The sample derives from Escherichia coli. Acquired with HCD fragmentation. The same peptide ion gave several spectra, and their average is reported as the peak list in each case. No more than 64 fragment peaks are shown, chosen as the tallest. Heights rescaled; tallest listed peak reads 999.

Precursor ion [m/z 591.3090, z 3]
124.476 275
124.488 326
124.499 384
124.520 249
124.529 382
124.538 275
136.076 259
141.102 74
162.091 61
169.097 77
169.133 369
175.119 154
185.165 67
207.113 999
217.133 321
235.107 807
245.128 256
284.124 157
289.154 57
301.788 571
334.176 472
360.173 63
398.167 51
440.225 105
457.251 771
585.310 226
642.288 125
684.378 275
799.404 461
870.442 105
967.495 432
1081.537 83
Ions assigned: 141.102 is int(PA-CO), 169.097 is int(PA), 175.119 is y1, 207.113 is a2, 217.133 is int(PF-CO), 235.107 is b2, 245.128 is int(PF), 284.124 is int(PAD), 334.176 is b3, 398.167 is int(NPAD), 440.225 is y4-NH3, 457.251 is y4, 585.310 is y5, 642.288 is int(PFNPAD), 684.378 is y6, 799.404 is y7, 870.442 is y8, 967.495 is y9, 1081.537 is y10
Best hit: SFVLPFNPADVQPNAR [99%]
Mods: none
Molecular formula: C81H122N22O23
Monoisotopic mass: 1770.9053 Da
Share of listed intensity explained: 64%
Backbone bonds with an ion: 10 of 15